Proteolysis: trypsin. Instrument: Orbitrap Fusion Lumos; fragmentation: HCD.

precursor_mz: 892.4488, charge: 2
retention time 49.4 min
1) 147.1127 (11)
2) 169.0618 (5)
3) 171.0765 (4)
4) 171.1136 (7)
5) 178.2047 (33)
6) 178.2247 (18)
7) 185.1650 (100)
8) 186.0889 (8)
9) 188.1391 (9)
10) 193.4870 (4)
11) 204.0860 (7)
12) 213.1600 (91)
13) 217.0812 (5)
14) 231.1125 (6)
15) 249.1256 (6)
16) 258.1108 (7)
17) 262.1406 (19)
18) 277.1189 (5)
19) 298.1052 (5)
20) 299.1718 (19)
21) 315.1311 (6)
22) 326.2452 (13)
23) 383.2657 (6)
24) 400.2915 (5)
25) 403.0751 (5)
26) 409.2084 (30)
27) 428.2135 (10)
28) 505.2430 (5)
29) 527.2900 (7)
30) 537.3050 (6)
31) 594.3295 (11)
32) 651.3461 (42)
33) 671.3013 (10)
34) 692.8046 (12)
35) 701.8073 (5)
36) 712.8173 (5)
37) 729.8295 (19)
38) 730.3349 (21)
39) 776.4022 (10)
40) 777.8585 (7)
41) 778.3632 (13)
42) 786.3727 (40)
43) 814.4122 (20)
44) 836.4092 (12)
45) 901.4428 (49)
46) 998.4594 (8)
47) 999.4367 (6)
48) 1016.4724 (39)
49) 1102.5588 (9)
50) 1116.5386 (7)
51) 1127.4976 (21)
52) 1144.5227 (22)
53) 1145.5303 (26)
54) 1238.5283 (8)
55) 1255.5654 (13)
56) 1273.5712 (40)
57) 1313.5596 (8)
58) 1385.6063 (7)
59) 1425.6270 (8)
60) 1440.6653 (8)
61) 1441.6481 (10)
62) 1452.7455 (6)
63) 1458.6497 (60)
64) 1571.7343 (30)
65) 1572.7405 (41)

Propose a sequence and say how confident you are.
IVLGQEQDSYGGKFDK, probability 99%

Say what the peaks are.
* 147.1127 = y1
* 262.1406 = y2
* 409.2084 = y3
* 537.3050 = y4
* 594.3295 = y5
* 651.3461 = y6
* 814.4122 = y7
* 901.4428 = y8
* 1016.4724 = y9
* 1144.5227 = y10
* 1273.5712 = y11
* 1458.6497 = y13
* 729.8295 = y13++
* 1571.7343 = y14
* 786.3727 = y14++
* 213.1600 = b2
* 326.2452 = b3
* 383.2657 = b4
* 998.4594 = y9-H2O
* 999.4367 = y9-NH3
* 1127.4976 = y10-NH3
* 1255.5654 = y11-H2O
* 692.8046 = y12-NH3++
* 777.8585 = y14-NH3++
* 185.1650 = a2
* 171.1136 = int. LG
* 186.0889 = int. GQ
* 258.1108 = int. QE
* 299.1718 = int. LGQ
* 315.1311 = int. GQE
* 428.2135 = int. LGQE
* 730.3349 = y13++ M+1
* 1145.5303 = y10 M+1
* 1572.7405 = y14 M+1

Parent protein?
Pentraxin family member (APCS, F7H1V9), residues 150 to 165.

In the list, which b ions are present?
b2, b3 and b4.

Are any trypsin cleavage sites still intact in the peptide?
Yes; the enzyme missed 1, after K13.